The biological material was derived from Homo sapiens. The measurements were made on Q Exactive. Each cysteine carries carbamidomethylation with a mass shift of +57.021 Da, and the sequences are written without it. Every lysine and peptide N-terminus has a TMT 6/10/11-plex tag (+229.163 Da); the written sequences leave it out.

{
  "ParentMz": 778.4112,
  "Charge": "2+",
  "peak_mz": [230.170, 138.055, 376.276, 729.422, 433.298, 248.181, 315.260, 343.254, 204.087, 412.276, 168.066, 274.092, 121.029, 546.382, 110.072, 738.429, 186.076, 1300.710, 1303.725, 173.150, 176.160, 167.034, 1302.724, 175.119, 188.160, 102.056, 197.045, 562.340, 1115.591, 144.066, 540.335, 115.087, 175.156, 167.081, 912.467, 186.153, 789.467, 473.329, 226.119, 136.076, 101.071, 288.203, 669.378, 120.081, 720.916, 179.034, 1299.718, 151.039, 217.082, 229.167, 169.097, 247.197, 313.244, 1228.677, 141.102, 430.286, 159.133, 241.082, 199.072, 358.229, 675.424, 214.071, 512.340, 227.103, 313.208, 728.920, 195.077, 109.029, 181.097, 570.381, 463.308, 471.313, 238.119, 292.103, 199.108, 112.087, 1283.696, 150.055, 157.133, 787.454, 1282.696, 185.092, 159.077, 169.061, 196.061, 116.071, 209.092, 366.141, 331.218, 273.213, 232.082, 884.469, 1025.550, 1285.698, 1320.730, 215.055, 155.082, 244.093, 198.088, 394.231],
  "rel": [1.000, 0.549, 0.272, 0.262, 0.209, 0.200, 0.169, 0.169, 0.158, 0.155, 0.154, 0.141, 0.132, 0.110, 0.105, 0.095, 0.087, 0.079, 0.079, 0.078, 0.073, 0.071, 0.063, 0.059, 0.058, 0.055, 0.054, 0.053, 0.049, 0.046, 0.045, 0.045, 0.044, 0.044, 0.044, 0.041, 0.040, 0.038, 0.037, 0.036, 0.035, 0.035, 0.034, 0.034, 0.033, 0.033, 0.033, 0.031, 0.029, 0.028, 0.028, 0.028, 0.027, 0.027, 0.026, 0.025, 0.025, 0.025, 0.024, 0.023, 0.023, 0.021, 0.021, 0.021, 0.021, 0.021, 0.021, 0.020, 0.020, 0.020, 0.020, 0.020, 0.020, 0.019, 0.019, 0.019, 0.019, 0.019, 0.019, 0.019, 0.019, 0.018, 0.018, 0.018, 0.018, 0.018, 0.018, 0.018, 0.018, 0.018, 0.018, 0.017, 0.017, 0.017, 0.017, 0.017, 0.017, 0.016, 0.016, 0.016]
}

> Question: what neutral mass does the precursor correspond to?
Take the m/z, subtract 1.00728, multiply what remains by 2, and you get 1554.808 Da.

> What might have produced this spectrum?
IS(+79.97)QENEIGK, probability 0.99

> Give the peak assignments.
101.071	imm Q
102.056	imm E
230.170	cleaved tag
315.260	a(1)
343.254	b(1)
376.276	y(1)
412.276	b(2)-H3PO4
433.298	y(2)
540.335	b(3)-H3PO4
546.382	y(3)
669.378	b(4)-H3PO4
675.424	y(4)
729.422	precursor-H3PO4^2+
789.467	y(5)
912.467	b(6)-H3PO4
1025.550	b(7)-H3PO4
1115.591	y(8)-H3PO4

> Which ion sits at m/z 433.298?
The ion y(2) accounts for m/z 433.298: the last 2 residues (GK), charge 1+.

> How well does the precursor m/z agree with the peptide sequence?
+1.2 ppm, based on a calculated m/z of 778.4103.

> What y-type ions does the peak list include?
y1, y2, y3, y4 and y5.